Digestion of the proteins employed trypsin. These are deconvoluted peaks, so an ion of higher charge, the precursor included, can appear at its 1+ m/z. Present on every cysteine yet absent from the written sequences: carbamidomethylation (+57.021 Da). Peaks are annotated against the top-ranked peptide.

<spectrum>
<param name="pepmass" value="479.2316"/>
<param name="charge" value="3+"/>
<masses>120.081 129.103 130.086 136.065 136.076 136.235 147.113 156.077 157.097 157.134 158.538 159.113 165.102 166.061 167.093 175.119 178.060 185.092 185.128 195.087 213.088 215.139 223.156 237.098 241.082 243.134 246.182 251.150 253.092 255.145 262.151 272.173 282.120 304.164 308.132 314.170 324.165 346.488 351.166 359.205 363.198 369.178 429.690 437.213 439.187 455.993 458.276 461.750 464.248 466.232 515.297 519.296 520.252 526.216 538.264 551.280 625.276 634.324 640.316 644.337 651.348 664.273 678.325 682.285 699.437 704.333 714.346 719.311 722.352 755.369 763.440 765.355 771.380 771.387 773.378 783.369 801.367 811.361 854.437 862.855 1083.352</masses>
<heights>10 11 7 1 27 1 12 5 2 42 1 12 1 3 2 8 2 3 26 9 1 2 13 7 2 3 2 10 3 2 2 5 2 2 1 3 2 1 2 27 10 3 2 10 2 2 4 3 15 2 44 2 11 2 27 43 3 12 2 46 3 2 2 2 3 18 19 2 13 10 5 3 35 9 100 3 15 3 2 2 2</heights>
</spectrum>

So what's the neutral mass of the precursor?
1434.673 Da, found by subtracting 1.00728 from the m/z and multiplying the difference by 3.

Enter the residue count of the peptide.
Residue count: 13.

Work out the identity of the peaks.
[(175.119, "y1"), (262.151, "y2"), (363.198, "y3"), (464.248, "y4"), (551.280, "y5"), (714.346, "y6"), (801.367, "y7"), (251.150, "b2"), (437.213, "b4"), (538.264, "b5"), (722.352, "b7"), (783.369, "y7-H2O"), (520.252, "b5-H2O"), (704.333, "b7-H2O"), (223.156, "a2"), (136.076, "imm(Y)")]

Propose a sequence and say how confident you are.
HIGETPSYSTTSR 99%